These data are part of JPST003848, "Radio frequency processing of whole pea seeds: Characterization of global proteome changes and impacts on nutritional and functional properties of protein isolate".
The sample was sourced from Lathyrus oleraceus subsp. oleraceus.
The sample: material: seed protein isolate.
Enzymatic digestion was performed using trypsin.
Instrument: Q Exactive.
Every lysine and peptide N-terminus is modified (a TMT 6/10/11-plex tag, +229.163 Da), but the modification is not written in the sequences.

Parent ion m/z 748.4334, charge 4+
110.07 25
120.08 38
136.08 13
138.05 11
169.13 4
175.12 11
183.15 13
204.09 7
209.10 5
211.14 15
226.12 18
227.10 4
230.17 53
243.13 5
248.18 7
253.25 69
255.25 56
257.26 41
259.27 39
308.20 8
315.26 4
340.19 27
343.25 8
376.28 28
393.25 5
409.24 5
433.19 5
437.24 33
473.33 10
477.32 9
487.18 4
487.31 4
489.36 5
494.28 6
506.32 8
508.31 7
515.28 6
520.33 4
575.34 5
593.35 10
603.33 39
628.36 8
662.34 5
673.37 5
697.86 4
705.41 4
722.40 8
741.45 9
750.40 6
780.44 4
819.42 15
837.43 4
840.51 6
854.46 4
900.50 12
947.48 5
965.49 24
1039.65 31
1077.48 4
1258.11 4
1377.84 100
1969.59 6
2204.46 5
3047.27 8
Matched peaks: y1 376.28, y2 473.33, y7 1039.65, y7(2+) 520.33, y10 1377.84, b4 603.33, b5 750.40, b6 837.43, b7 965.49, b6-H2O 819.42, b7-H2O 947.48, a4 575.34, a5 722.40, internal LPP 308.20, internal PLE 340.19, internal PPLE 437.24, imm(F) 120.08, intact tag 230.17
Plausible peptides:
1. TTGNFSQLPPLEVPQLPEALRPK (90%)
Chemical formula: C131[13C]8H226N32[15N]2O38 | Theoretical neutral mass: 2989.7006 Da | Precursor error: +1.3 ppm | Species: Pisum sativum | Residues whose order the peaks leave open: T1-N4, L8-V13, P14-L16, P17-R21